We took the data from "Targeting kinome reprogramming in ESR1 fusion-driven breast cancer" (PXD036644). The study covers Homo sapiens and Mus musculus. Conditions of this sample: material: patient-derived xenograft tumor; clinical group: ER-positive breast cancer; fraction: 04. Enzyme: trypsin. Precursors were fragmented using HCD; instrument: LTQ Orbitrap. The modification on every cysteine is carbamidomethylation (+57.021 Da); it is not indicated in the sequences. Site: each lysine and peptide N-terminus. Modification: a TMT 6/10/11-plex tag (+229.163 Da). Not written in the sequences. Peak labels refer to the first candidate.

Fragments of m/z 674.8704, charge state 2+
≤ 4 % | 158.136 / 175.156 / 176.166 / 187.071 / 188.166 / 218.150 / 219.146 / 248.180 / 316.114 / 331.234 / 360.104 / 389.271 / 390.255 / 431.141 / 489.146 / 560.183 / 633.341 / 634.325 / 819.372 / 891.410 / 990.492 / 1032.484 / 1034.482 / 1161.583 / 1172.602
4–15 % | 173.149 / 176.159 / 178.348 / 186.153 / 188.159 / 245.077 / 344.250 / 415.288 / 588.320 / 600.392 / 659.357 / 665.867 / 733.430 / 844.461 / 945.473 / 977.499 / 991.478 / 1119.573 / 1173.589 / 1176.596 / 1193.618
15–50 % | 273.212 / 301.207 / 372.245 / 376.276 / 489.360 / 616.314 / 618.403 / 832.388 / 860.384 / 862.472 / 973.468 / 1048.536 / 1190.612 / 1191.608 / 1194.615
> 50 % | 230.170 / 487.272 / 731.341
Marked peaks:
  376.276 y(1) +K
  489.360 y(2) +L
  618.403 y(3) +E
  733.430 y(4) +D
  862.472 y(5) +E
  977.499 y(6) +D
  1048.536 y(7) +A
  301.207 b(1) +A
  372.245 b(2) +A
  487.272 b(3) +D
  616.314 b(4) +E
  731.341 b(5) +D
  860.384 b(6) +E
  973.468 b(7) +L
  600.392 y(3)-18
  844.461 y(5)-18
  273.212 a(1)
  344.250 a(2)
  588.320 a(4)
  832.388 a(6)
  945.473 a(7)
  665.867 p-18^2
  187.071 internal AD
  245.077 internal DE
  316.114 internal ADE
  360.104 internal DED
  431.141 internal ADED
  489.146 internal DEDE
  230.170 cleaved tag
Proposed peptides:
  AADEDELK - firm, 99%
Molecular formula: C52[13C]8H99N11[15N]2O21; Monoisotopic mass: 1347.7288 Da; Share of listed intensity explained: 72%; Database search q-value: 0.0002; Precursor neutral mass: 1347.726 Da